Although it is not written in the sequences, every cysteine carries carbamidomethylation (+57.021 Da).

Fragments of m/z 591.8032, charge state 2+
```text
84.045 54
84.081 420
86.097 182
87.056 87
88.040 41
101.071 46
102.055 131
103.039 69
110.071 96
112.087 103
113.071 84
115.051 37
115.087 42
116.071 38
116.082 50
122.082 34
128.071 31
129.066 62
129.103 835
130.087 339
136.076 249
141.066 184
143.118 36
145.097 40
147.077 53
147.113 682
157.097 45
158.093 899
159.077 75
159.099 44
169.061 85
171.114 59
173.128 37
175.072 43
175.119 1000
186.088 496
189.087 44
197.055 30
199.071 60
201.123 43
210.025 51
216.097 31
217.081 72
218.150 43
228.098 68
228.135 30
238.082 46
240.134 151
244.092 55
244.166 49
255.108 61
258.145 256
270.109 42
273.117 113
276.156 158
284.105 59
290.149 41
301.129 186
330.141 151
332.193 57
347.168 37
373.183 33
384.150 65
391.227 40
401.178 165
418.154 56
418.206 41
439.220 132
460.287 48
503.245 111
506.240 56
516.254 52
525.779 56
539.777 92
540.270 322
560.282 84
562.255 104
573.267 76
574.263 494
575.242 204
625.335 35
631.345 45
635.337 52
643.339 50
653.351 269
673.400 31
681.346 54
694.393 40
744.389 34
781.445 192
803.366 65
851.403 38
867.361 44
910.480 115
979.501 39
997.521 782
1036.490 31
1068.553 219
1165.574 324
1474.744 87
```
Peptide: NASEKLTYEK, probability 99%
PTMs: none | Formula: C51H83N13O19 | Theoretical neutral mass: 1181.5928 Da | Precursor error: -0.8 ppm | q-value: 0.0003 | Organism: Saccharomyces cerevisiae | Neutral mass: 1181.592 Da
Labelled peaks: 84.045 [immonium E-H2O], 84.081 [immonium K-NH3], 86.097 [immonium L/I], 87.056 [a1], 102.055 [immonium E], 129.103 [y1-H2O], 130.087 [y1-NH3], 136.076 [immonium Y], 141.066 [AS-H2O internal], 147.113 [y1], 158.093 [a2], 159.077 [AS internal], 169.061 [b2-NH3], 186.088 [b2], 189.087 [SE-CO internal], 199.071 [SE-H2O internal], 217.081 [SE internal], 255.108 [b3-H2O], 258.145 [y2-H2O], 273.117 [b3], 276.156 [y2], 384.150 [b4-H2O], 391.227 [y6++], 439.220 [y3], 525.779 [y9-H2O++], 540.270 [y4], 625.335 [b6-H2O], 635.337 [y5-H2O], 643.339 [b6], 653.351 [y5], 744.389 [b7], 781.445 [y6], 910.480 [y7], 979.501 [y8-H2O], 997.521 [y8], 1036.490 [b9], 1068.553 [y9]

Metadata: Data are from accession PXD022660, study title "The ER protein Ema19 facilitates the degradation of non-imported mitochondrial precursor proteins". Species listed for the study: Chlamydomonas reinhardtii and Saccharomyces cerevisiae. Sample conditions: material: cell lysate; medium: full medium with 2% glucose; extract: GFP-Trap co-immunoprecipitation, on-bead tryptic digest. Protease used: trypsin. Analysis was carried out on Q Exactive HF. Processing: isotope clusters collapsed and converted to charge 1; other peaks left as measured.